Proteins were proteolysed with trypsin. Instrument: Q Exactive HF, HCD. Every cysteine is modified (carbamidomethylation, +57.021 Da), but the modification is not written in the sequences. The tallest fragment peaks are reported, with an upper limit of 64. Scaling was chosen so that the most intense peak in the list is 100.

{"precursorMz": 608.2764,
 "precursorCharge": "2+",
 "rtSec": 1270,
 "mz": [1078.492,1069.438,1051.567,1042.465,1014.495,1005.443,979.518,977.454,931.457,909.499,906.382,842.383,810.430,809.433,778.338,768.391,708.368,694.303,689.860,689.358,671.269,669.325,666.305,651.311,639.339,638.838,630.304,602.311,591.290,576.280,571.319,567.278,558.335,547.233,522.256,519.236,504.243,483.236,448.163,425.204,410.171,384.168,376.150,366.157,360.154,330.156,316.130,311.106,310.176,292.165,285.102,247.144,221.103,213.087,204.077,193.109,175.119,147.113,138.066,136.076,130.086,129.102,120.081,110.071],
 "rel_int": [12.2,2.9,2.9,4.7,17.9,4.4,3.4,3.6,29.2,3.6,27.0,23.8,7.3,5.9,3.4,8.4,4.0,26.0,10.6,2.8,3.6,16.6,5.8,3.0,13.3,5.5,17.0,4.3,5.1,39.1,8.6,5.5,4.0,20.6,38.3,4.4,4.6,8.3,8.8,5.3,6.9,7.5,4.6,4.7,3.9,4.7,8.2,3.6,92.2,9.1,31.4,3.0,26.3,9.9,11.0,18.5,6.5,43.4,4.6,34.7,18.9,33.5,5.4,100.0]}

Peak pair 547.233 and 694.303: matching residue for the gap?
The difference is 147.070, which corresponds to phenylalanine (F), residue mass 147.068.

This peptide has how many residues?
Residue count: 9.

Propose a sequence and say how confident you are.
HM[Oxidation]YVFPDYK (99%)

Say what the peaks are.
110.071: Imm-H, 120.081: Imm-F, 129.102: y1-H2O+, 130.086: y1-NH3+, 136.076: Imm-Y, 147.113: y1+, 213.087: internal PD, 221.103: b2-CH4SO+, 247.144: internal VF, 285.102: b2+, 292.165: y2-H2O+, 310.176: y2+, 311.106: internal M[Oxidation]Y, 360.154: internal FPD, 376.150: internal PDY, 384.168: b3-CH4SO+, 410.171: internal M[Oxidation]YV, 425.204: y3+, 448.163: b3+, 483.236: b4-CH4SO+, 504.243: y4-H2O+, 519.236: a4+, 522.256: y4+, 547.233: b4+, 576.280: prec-CH4SO++, 630.304: b5-CH4SO+, 651.311: y5-H2O+, 666.305: a5+, 669.325: y5+, 694.303: b5+, 768.391: y6+, 842.383: b7-CH4SO+, 906.382: b7+, 931.457: y7+, 1005.443: b8-CH4SO+, 1014.495: y8-CH4SO+, 1069.438: b8+, 1078.492: y8+